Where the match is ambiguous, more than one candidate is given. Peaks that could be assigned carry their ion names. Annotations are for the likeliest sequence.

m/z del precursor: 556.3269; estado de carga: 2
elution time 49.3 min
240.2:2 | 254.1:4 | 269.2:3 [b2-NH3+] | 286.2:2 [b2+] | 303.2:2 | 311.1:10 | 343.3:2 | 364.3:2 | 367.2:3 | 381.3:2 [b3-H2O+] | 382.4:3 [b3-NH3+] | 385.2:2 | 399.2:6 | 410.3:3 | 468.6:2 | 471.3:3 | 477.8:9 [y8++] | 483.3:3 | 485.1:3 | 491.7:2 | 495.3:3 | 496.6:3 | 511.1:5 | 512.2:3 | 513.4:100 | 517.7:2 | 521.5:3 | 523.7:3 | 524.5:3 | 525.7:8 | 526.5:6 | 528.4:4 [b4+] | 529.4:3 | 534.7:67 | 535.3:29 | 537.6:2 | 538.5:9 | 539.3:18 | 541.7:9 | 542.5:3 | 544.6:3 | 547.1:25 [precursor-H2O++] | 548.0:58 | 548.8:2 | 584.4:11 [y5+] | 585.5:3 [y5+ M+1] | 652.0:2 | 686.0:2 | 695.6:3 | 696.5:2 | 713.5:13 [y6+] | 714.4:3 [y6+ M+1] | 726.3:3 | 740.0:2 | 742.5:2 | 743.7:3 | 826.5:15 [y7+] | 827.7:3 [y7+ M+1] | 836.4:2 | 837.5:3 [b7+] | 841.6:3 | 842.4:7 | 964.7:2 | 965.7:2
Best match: [Carbamyl]-NKLEPLVQK
Conf.: fair, 80%
Precursor neutral mass: 1110.639 Da

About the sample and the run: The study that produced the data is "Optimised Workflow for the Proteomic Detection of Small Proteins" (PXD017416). The sample was sourced from Bacillus subtilis subsp. subtilis str. 168. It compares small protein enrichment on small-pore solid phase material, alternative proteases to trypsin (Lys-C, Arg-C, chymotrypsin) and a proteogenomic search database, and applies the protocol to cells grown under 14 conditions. The enzyme used for digestion was trypsin. Fragmented by CID. MS2 resolution: low (0.5 m/z tolerance).